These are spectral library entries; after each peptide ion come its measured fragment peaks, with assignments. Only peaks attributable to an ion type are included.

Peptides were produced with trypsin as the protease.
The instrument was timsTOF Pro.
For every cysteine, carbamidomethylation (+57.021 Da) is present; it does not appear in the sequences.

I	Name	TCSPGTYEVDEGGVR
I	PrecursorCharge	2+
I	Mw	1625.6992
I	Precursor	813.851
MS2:
242.111 2 [int. SPG]
262.089 12 [b2]
343.162 6 [int. SPGT]
349.119 8 [b3]
388.225 2 [y4]
419.193 2 [int. PGTY]
517.272 9 [y5]
548.237 5 [int. PGTYE]
582.269 2 [y11-H2O++]
586.230 4 [b6-H2O]
604.243 7 [b6]
630.796 2 [y12-H2O++]
631.298 5 [y12-NH3++]
632.299 7 [y6]
647.303 2 [int. PGTYEV]
731.370 11 [y7]
763.323 3 [y14++]
804.850 9 [precursor-H2O++]
860.409 20 [y8]
878.347 2 [b8-H2O]
1023.476 17 [y9]
1124.516 3 [y10]
1181.549 2 [y11]
1278.597 100 [y12]
1347.611 32 [y13-H2O]
1365.629 45 [y13]
1626.708 39 [precursor]
$$$$
Confidence: very strong, 99%

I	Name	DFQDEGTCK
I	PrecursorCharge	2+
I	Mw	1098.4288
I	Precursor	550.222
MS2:
235.110 70 [a2]
244.092 9 [int. QD]
263.101 8 [b2]
307.142 35 [y2]
391.157 11 [b3]
403.144 7 [int. DEGT]
408.188 12 [y3]
430.157 6 [int. QDEG]
447.199 12 [y4-H2O]
465.210 50 [y4]
484.191 6 [y8-NH3++]
492.711 5 [y8++]
506.183 4 [b4]
576.243 24 [y5-H2O]
594.258 42 [y5]
674.232 4 [b6-H2O]
691.265 17 [y6-H2O]
709.280 100 [y6]
819.328 11 [y7-H2O]
820.310 100 [y7-NH3]
837.337 38 [y7]
$$$$
Confidence: very strong, 99%

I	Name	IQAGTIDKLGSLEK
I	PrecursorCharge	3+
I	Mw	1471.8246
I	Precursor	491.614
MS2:
214.157 7 [a2]
242.152 20 [b2]
276.158 7 [y2]
357.212 7 [int. IDK]
379.224 8 [y7-NH3++]
414.233 8 [b8++]
501.798 7 [y9++]
533.294 100 [y5]
534.288 6 [b11-NH3++]
552.314 11 [y10++]
580.826 36 [y11++]
616.346 50 [y12++]
646.368 30 [y6]
671.368 13 [y13-H2O++]
671.870 20 [y13-NH3++]
774.475 18 [y7]
827.458 8 [b8]
889.503 21 [y8]
985.568 8 [y9-NH3]
1002.585 8 [y9]
$$$$
Confidence: very strong, 99%

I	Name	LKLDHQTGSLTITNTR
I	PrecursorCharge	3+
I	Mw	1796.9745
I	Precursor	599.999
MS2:
366.176 7 [int. LDH]
381.149 5 [int. DHQ]
390.211 19 [y3]
400.737 4 [y7-H2O++]
409.745 4 [y7++]
473.240 4 [y4-H2O]
473.255 4 [y9-NH3++]
474.233 10 [y4-NH3]
490.761 16 [b9++]
491.257 100 [y4]
494.233 13 [int. LDHQ]
587.314 6 [y5-NH3]
593.997 13 [precursor-H2O+++]
604.341 58 [y5]
607.351 12 [b5]
654.365 4 [b12++]
688.364 4 [y6-NH3]
705.387 88 [y6]
735.415 16 [b6]
769.905 8 [y14-H2O++]
818.470 20 [y7]
834.445 4 [y15-NH3++]
893.483 15 [b8]
905.505 9 [y8]
952.519 11 [a9]
962.508 14 [b9-H2O]
962.512 7 [y9]
963.516 10 [b9-H2O 13C]
980.512 21 [b9]
1063.580 9 [y10]
1076.584 6 [b10-NH3]
1093.598 28 [b10]
1176.622 31 [b11-H2O]
1194.640 25 [b11]
1328.680 18 [y12]
1443.719 9 [y13]
1539.795 10 [y14-NH3]
1556.798 21 [y14]
1666.864 4 [y15-H2O]
1684.900 16 [y15]
$$$$
Confidence: very strong, 99%

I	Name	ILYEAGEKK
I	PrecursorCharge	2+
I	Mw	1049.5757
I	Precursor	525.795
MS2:
275.210 14 [y2]
322.179 4 [y6-H2O++]
386.208 4 [int. AGEK]
386.238 4 [y3-H2O]
404.254 5 [y3]
421.177 5 [int. YEAG]
443.259 6 [y4-H2O]
461.276 12 [y4]
514.299 9 [y5-H2O]
532.305 67 [y5]
643.340 5 [y6-H2O]
661.349 60 [y6]
806.407 4 [y7-H2O]
824.411 100 [y7]
937.508 15 [y8]
$$$$
Confidence: very strong, 99%